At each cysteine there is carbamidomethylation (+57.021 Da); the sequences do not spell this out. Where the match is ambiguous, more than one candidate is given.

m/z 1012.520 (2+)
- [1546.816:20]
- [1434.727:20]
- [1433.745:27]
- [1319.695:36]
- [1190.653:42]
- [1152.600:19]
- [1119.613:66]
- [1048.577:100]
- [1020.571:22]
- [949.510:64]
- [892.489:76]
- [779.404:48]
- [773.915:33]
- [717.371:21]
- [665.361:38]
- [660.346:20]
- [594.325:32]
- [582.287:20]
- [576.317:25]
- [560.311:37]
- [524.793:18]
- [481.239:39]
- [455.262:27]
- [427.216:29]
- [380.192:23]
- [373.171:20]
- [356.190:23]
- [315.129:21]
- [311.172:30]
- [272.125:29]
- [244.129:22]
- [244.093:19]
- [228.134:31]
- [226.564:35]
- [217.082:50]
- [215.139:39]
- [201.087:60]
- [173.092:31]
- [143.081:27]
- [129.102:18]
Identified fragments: [(1048.577, "b10"), (892.489, "b8"), (1119.613, "b11"), (949.510, "b9"), (201.087, "int. AE"), (217.082, "y2-H2O"), (779.404, "b7"), (1190.653, "b12"), (481.239, "b4"), (215.139, "a2"), (665.361, "b6"), (560.311, "b11²⁺"), (1319.695, "b13"), (773.915, "b15²⁺"), (594.325, "b5"), (173.092, "int. TA"), (228.134, "int. NL"), (272.125, "int. AAE"), (143.081, "int. AA"), (1433.745, "b14"), (576.317, "b5-H2O"), (380.192, "b3"), (356.190, "int. ANLG"), (244.129, "int. TAA"), (315.129, "int. AEN"), (717.371, "b14²⁺"), (1546.816, "b15"), (373.171, "int. TAAE"), (660.346, "b13²⁺"), (244.093, "int. EN"), (524.793, "b10²⁺")]
Top hit: LEHTIANLGVAAENLTAAES, 99%
Monoisotopic mass: 2023.0222 Da; Matched intensity: 84%; Measured neutral mass: 2023.025 Da

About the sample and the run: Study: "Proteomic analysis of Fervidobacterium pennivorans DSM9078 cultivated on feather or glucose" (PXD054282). The specimen is from Fervidobacterium pennivorans DSM 9078. The digestion used trypsin. For these measurements the instrument was Orbitrap Exploris 480.